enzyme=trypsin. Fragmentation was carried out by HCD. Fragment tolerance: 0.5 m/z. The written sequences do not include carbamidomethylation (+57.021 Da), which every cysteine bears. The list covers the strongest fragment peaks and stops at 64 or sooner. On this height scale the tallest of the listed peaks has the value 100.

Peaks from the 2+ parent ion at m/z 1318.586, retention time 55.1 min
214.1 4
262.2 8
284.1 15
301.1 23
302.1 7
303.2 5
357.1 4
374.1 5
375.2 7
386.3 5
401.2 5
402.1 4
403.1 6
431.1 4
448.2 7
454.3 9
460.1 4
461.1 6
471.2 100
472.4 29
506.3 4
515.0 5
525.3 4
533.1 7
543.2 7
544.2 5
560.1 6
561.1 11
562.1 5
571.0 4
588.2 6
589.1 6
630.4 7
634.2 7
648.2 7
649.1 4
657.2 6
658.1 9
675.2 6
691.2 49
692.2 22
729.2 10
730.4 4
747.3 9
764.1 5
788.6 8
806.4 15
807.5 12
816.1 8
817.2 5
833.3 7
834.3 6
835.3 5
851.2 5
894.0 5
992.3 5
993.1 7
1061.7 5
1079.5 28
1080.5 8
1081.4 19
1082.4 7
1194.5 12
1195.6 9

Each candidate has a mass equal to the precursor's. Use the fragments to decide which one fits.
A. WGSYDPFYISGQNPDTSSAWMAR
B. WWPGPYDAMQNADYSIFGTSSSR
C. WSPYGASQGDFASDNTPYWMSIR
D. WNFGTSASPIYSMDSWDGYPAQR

Which one? D, WNFGTSASPIYSMDSWDGYPAQR. Matched b and y ions stand at 1 for A, 1 for B, 3 for C and 15 for D.

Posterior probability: 99%
Peak assignments:
- 284.1: b2-17
- 301.1: b2
- 357.1: y3-17
- 374.1: y3
- 431.1: b3-17
- 448.2: b3
- 454.3: y4-17
- 471.2: y4
- 588.2: b5-18
- 634.2: y5
- 675.2: b6-18
- 691.2: y6
- 692.2: y6 M+1
- 747.3: b7-17
- 788.6: y13^2
- 806.4: y7
- 833.3: b8-18
- 851.2: b8
- 992.3: y8
- 1079.5: y9
- 1080.5: y9 M+1
- 1194.5: y10
- 1195.6: y10 M+1